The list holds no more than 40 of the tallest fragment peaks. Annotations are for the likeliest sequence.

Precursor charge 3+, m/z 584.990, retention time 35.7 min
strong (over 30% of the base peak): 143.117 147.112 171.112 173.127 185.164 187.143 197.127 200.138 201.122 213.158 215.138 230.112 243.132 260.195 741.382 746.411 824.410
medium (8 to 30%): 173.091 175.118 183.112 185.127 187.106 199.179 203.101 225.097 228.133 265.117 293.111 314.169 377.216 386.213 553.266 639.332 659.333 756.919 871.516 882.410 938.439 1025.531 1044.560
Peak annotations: y1 +K (147.112), y2 +L (260.195), y5 +YTD (639.332), y7 +GQ (824.410), b2 +IT (215.138), b2-H2O (197.127), a2 (187.143)
Peptide call: ITVKPVYQGQYTDLK
How sure: 90%
Close rivals: none
PTMs: none; Elemental formula: C81H129N19O24; Matched intensity: 29%; Bond coverage: 5 of 14; Precursor neutral mass: 1751.948 Da; Residues the ladder does not order: I1-T2, V3-Q8, G9-Q10, Y11-D13

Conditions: Fecal and culture pellets lysed in SDS/DTT with sonication, TCA/acetone precipitation, urea resolubilisation, iodoacetamide alkylation, FASP trypsin digestion, desalting; spike-in mixes analysed by nanoLC-MS/MS (XSelect CSH C18) on Orbitrap Fusion in DDA mode. The sample: organism: mouse gut microbiome with Escherichia coli spike-in; material: feces peptides spiked with E. coli peptides; treatment: 13C-labeled E. coli peptide spike-in; dose: 50 atom% 13C. The digest was prepared with trypsin. The instrument was Orbitrap Fusion, and the fragmentation method was HCD.